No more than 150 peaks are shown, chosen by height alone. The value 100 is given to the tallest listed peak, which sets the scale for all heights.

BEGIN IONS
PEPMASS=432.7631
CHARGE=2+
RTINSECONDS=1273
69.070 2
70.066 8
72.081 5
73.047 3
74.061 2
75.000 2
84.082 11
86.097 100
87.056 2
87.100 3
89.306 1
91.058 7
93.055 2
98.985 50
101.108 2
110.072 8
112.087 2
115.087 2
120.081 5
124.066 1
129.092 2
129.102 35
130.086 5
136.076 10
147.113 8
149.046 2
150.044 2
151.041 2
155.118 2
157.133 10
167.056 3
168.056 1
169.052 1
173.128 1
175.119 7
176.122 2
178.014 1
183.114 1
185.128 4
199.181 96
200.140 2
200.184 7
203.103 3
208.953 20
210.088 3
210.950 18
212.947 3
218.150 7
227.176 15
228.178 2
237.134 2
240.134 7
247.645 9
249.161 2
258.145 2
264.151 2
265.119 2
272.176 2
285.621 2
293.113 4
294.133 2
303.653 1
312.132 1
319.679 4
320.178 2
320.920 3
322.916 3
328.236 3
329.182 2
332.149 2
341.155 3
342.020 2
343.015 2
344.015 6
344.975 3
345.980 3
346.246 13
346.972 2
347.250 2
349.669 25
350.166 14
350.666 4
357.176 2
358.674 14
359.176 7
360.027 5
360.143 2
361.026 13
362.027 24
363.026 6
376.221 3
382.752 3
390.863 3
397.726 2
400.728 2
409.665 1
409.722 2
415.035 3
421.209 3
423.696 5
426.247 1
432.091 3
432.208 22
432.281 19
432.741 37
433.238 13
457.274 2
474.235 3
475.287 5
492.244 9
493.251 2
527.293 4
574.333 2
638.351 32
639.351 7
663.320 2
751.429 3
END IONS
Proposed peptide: LIYEKAK (near certain)
PTMs: none; Error: -0.0 ppm; Intensity explained: 44%; Bond coverage: 6 of 6; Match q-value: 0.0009; Protein: Large ribosomal subunit protein uL30 (Rpl7, P14148); Protein positions: 71-77; Residues whose order the peaks leave open: none
Matched peaks:
| m/z | ion |
|---|---|
| 147.113 | y1 |
| 218.150 | y2 |
| 346.246 | y3 |
| 475.287 | y4 |
| 638.351 | y5 |
| 319.679 | y5 2+ |
| 751.429 | y6 |
| 376.221 | y6 2+ |
| 227.176 | b2 |
| 129.102 | y1-H2O |
| 130.086 | y1-NH3 |
| 200.140 | y2-H2O |
| 328.236 | y3-H2O |
| 457.274 | y4-H2O |
| 199.181 | a2 |
| 329.182 | internal EKA |
| 421.209 | internal YEK |
| 492.244 | internal YEKA |
| 84.082 | imm(K-NH3) |
| 86.097 | imm(L/I) |
| 101.108 | imm(K) |
| 136.076 | imm(Y) |
| 87.100 | imm(L/I) M+1 |
| 200.184 | a2 M+1 |
| 228.178 | b2 M+1 |
| 320.178 | y5 2+ M+1 |
| 347.250 | y3 M+1 |
| 493.251 | internal YEKA M+1 |
| 639.351 | y5 M+1 |

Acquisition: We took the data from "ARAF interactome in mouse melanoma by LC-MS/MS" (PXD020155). The sample under study is from Mus musculus. Conditions of this sample: strain: NRAS-mutated mouse melanoma cells; material: cultured melanoma cells; medium: HAM F-12 with 10% fetal bovine serum; extract: anti-ARAF immunoprecipitation, on-bead tryptic digest. Digested with trypsin. Instrument used: Q Exactive HF-X. Fragmentation used: HCD.